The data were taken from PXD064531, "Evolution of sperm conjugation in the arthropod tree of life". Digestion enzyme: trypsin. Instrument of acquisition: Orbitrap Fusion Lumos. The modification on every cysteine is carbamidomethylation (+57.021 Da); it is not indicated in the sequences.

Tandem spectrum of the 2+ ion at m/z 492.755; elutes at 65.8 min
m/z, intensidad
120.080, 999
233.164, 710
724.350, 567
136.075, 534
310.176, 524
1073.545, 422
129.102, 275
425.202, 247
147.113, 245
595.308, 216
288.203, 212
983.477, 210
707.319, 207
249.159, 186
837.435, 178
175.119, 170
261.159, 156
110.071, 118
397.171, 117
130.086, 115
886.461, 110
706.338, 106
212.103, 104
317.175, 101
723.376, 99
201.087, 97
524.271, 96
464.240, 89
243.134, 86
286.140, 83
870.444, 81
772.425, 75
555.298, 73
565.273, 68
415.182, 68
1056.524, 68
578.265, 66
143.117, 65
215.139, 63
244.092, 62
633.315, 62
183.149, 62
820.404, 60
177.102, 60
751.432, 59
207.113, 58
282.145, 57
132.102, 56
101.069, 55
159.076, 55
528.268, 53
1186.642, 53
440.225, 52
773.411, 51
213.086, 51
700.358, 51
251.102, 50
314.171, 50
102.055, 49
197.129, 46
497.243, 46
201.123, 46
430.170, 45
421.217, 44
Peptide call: FLEAVDYK
Probability correct: 99%
Modifications: none | Calculated mass: 983.4964 Da | Matched intensity: 61% | Bond coverage: 7 of 7
Peaks accounted for: 102.06 = imm E, 120.08 = imm F, 129.10 = y1-H2O, 130.09 = y1-NH3, 136.08 = imm Y, 147.11 = y1, 201.09 = EA internal, 215.14 = LE-CO internal, 233.16 = a2, 243.13 = LE internal, 261.16 = b2, 286.14 = AVD internal, 310.18 = y2, 314.17 = LEA internal, 415.18 = EAVD internal, 425.20 = y3, 524.27 = y4, 595.31 = y5, 706.34 = y6-H2O, 707.32 = y6-NH3, 724.35 = y6, 820.40 = y7-NH3, 837.44 = y7